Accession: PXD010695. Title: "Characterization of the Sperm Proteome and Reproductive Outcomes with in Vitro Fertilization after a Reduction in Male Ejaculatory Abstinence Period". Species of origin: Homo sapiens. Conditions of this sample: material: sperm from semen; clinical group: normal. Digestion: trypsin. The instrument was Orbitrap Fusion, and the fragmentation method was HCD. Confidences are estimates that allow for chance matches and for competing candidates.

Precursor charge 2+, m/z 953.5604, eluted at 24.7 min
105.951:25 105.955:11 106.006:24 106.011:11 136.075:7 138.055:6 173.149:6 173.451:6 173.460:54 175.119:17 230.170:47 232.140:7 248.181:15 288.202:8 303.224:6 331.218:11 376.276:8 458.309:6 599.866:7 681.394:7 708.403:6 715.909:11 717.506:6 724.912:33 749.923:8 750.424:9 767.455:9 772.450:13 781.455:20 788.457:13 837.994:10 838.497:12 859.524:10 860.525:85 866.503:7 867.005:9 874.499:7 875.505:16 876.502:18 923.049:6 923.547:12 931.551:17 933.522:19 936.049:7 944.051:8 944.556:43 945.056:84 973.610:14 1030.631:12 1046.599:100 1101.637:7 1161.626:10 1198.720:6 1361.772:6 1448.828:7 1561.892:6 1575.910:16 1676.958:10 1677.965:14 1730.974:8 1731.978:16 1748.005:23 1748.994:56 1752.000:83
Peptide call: [TMT6plex]-TGK[TMT6plex]DLGPAYSILGR
Reliability: confident
Not ruled out: none
PTMs: a TMT 6/10/11-plex tag on the N-terminus and a TMT 6/10/11-plex tag on K3 | Theoretical neutral mass: 1905.1089 Da | Bonds covered: 11 of 13 | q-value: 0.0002 | Protein match: Ciliary microtubule associated protein 1A (CIMAP1A, Q96PU9) | Protein's organism: Homo sapiens | Measured neutral mass: 1905.106 Da | Residues the ladder does not order: G2-K3, P7-A8
Matched peaks: {"Imm-Y": 136.075, "y(1)": 175.119, "whole tag": 230.170, "y(2)": 232.140, "a(1)": 303.224, "b(1)": 331.218, "y(4)": 458.309, "b(8)(2+)": 599.866, "b(9)(2+)": 681.394, "y(6)": 708.403, "b(10)-18(2+)": 715.909, "a(3)": 717.506, "b(10)(2+)": 724.912, "b(11)-18(2+)": 772.450, "b(11)(2+)": 781.455, "y(13)(2+)": 788.457, "b(12)(2+)": 837.994, "b(12)(2+)+i": 838.497, "b(4)": 860.525, "b(13)(2+)": 866.503, "b(13)(2+)+i": 867.005, "y(8)": 876.502, "y(9)": 933.522, "precursor-18(2+)": 944.556, "precursor-17(2+)": 945.056, "b(5)": 973.610, "b(6)": 1030.631, "y(10)": 1046.599, "y(11)": 1161.626, "b(8)": 1198.720, "b(9)": 1361.772, "b(10)": 1448.828, "b(11)": 1561.892, "y(13)": 1575.910}